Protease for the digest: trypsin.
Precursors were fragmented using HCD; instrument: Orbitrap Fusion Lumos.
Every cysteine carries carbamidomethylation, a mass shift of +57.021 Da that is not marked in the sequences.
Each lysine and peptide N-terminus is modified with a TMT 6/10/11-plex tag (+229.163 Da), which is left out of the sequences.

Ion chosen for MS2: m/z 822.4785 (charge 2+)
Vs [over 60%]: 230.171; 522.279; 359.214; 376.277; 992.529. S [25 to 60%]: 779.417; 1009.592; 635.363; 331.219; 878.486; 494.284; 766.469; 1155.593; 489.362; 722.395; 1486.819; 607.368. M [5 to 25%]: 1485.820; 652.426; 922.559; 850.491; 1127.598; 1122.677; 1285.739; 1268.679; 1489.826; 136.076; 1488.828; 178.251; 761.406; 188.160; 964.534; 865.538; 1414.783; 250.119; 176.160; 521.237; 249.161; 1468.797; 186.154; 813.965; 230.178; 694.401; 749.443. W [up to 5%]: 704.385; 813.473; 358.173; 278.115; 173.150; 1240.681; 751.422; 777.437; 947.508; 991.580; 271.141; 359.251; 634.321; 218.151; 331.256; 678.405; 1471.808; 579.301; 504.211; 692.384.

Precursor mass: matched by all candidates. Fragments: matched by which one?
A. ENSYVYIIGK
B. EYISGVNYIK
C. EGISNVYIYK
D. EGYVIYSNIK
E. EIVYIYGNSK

The peptide is EYISGVNYIK (B). Match counts for b and y ions: 4 for A, 18 for B, 6 for C, 7 for D and 4 for E.

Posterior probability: 0.99
Identified fragments:
| m/z | ion |
|---|---|
| 376.277 | y1 +K |
| 489.362 | y2 +I |
| 652.426 | y3 +Y |
| 766.469 | y4 +N |
| 865.538 | y5 +V |
| 922.559 | y6 +G |
| 1009.592 | y7 +S |
| 1122.677 | y8 +I |
| 1285.739 | y9 +Y |
| 359.214 | b1 +E |
| 522.279 | b2 +Y |
| 635.363 | b3 +I |
| 722.395 | b4 +S |
| 779.417 | b5 +G |
| 878.486 | b6 +V |
| 992.529 | b7 +N |
| 1155.593 | b8 +Y |
| 1268.679 | b9 +I |
| 359.251 | y1-NH3 |
| 749.443 | y4-NH3 |
| 991.580 | y7-H2O |
| 704.385 | b4-H2O |
| 761.406 | b5-H2O |
| 331.219 | a1 |
| 494.284 | a2 |
| 607.368 | a3 |
| 694.401 | a4 |
| 751.422 | a5 |
| 850.491 | a6 |
| 964.534 | a7 |
| 1127.598 | a8 |
| 1240.681 | a9 |
| 813.473 | precursor-H2O++ |
| 813.965 | precursor-NH3++ |
| 250.119 | int(NY-CO) |
| 271.141 | int(GVN) |
| 278.115 | int(NY) |
| 358.173 | int(SGVN) |
| 136.076 | imm(Y) |
| 230.171 | intact tag |